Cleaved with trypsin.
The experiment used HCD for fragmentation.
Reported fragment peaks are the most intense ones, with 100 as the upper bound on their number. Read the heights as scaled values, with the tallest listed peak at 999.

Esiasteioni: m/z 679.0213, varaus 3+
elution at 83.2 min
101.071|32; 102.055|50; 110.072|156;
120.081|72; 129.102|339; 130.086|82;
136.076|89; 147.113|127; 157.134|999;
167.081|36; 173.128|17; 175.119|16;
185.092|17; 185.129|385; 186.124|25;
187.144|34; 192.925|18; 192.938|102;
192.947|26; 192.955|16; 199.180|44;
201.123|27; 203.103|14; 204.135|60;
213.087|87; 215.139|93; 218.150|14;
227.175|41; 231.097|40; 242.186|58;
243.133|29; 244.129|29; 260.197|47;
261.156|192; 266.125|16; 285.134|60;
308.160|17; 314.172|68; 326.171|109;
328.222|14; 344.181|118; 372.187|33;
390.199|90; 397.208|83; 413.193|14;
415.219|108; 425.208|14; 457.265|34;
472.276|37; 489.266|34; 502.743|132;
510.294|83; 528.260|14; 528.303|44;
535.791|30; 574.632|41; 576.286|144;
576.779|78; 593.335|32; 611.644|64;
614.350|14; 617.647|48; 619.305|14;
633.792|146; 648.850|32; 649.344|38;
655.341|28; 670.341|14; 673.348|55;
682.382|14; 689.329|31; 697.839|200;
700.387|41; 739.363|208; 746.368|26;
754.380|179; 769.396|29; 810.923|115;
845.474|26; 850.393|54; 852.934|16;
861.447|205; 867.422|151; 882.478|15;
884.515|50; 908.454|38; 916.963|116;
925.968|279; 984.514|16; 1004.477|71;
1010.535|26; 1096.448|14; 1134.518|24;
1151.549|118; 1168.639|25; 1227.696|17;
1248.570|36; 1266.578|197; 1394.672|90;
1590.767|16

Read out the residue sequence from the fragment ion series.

The precursor at m/z 679.0213 with charge 3+ has a neutral mass of 2034.042 Da.

We read the y series from the C-terminus, starting from water plus a proton (19.018):
y1 147.113: +128.095 = K
y2 204.135: +57.022 = G
y3 261.156: +57.021 = G
y4 390.199: +129.043 = E
y5 489.266: +99.067 = V
y7 739.363: +250.097 = a gap that fits S + Y (order open)
y8 867.422: +128.059 = Q
y9 1004.477: +137.055 = H
y10 1151.549: +147.072 = F
y11 1266.578: +115.029 = perhaps D
y12 1394.672: +128.094 = K
The last y ion falls 640.38 short of MH+, which corresponds to a gap, not read here

b ladder from the N-terminus, baseline proton = 1.007:
b2 185.129: +184.122 = a gap that fits A + L/I (order open)
b3 314.172: +129.043 = E
b4 415.219: +101.047 = T
b5 528.303: +113.084 = L/I
b 884.515: +356.212 = a gap, not read here
b 1168.639: +284.124 = a gap that fits F + H (order open)

Between the cleavages of b 528.303 and y 1394.672, by the precursor mass: 113.08 = L/I

These singly charged ions give only part of the sequence: (184.122 Da)ETLLK(115.029 Da)FHQ(250.097 Da)VEGGK. Leu and Ile weigh the same, so both are written L.

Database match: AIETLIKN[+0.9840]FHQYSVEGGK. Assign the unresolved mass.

- AI: calculated 184.121, observed 184.122
- N[+0.9840]: calculated 115.027, observed 115.029
- YS: calculated 250.095, observed 250.097
The whole peptide comes to 2034.042 Da, against 2034.042 measured.

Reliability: 99%
Marked peaks:
mz,ion
101.07,immonium Q
102.06,immonium E
110.07,immonium H
120.08,immonium F
129.10,y1-H2O
130.09,y1-NH3
136.08,immonium Y
147.11,y1
157.13,a2
185.13,b2
186.12,y2-H2O
187.14,int TL-CO
199.18,int LI-CO
203.10,int ET-CO
204.14,y2
213.09,int ET-H2O
215.14,int TL
227.18,int LI
231.10,int ET
242.19,int IK
243.13,int IE
244.13,y3-NH3
261.16,y3
266.13,int HQ
285.13,int FH
314.17,b3
326.17,int IET-H2O
328.22,int TLI
344.18,int IET
372.19,y4-H2O
390.20,y4
397.21,b4-H2O
413.19,int FHQ
415.22,b4
425.21,y8-H2O(2+)
457.27,int IETL
489.27,y5
502.74,y9(2+)
510.29,b5-H2O
528.26,int KN[+0.9840]FH
528.30,b5
574.63,y15(3+)
617.65,y16(3+)
633.79,y11(2+)
648.85,b11(2+)
655.34,y17(3+)
673.35,p-NH3(3+)
689.33,y12-NH3(2+)
697.84,y12(2+)
739.36,y7
754.38,y13(2+)
810.92,y14(2+)
850.39,y8-NH3
852.93,y15-NH3(2+)
861.45,y15(2+)
867.42,y8
884.52,b8
916.96,y16-H2O(2+)
925.97,y16(2+)
1004.48,y9
1134.52,y10-NH3
1151.55,y10
1168.64,b10
1248.57,y11-H2O
1266.58,y11
1394.67,y12